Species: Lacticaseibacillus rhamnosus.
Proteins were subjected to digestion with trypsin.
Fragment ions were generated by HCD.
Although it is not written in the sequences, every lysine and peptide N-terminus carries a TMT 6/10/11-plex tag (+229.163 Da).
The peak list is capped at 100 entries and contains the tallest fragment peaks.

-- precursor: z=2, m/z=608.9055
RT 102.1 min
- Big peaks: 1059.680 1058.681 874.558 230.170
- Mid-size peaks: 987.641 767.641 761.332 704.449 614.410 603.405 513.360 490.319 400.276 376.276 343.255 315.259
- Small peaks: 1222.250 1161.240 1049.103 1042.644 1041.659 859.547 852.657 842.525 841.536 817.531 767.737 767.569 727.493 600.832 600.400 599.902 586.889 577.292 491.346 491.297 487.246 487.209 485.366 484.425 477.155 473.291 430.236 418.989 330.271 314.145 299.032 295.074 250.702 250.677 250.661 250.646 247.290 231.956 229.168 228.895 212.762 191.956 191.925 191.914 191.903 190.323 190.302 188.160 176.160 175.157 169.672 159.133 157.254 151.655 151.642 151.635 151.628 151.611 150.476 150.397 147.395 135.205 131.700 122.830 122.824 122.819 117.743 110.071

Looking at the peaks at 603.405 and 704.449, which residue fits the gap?
The match is threonine (T): gap 101.044, residue mass 101.048.

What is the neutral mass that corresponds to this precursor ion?
1215.796 Da, which is the difference m/z − 1.00728 multiplied by 2.

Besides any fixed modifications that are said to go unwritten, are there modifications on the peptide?
No reportable modification.

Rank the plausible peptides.
- IGLTLNK (99%)

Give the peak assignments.
230.170  cleaved tag
315.259  a1
343.255  b1
376.276  y1
400.276  b2
473.291  y2-NH3
485.366  a3
490.319  y2
513.360  b3
599.902  p-H2O++
600.400  p-H2O++ iso1
603.405  y3
614.410  b4
704.449  y4
727.493  b5
817.531  y5
841.536  b6
874.558  y6

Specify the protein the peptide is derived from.
Peptide chain release factor 1 (prfA, A0A180AVV9), residues 323 to 329.